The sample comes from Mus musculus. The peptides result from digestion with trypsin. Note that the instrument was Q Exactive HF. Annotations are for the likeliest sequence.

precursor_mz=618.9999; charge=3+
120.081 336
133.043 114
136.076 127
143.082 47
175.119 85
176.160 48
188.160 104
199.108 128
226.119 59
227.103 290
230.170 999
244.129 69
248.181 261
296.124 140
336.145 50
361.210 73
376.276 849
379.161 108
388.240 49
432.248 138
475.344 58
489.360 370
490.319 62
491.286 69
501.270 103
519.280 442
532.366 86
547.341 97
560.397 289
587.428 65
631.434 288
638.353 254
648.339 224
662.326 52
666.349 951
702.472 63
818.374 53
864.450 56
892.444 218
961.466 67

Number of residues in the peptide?
Its length is 13 residues.

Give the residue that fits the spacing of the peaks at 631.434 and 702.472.
With a residue mass of 71.037, alanine (A) matches the gap of 71.038.

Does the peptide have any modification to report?
Yes. Modification entry: a TMT 6/10/11-plex tag on the N-terminus, carbamidomethylation on C7 and a TMT 6/10/11-plex tag on K13.

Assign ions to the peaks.
376.276 → y(1)
489.360 → y(2)
560.397 → y(3)
631.434 → y(4)
702.472 → y(5)
361.210 → b(1)
432.248 → b(2)
519.280 → b(3)
666.349 → b(4)
892.444 → b(6)
501.270 → b(3)-H2O
648.339 → b(4)-H2O
491.286 → a(3)
638.353 → a(4)
864.450 → a(6)
143.082 → int(AA)
199.108 → int(PE-CO)
226.119 → int(TAA-H2O)
227.103 → int(PE)
244.129 → int(TAA)
120.081 → imm. F
133.043 → imm. C(cam)
230.170 → cleaved tag

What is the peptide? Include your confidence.
1) [TMT6plex]-MASFPEC[Carbamidomethyl]TAAAIK[TMT6plex] (99%)

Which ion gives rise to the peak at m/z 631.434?
Assignment for m/z 631.434: y(4), i.e. the last 4 residues (AAIK), charge 1+.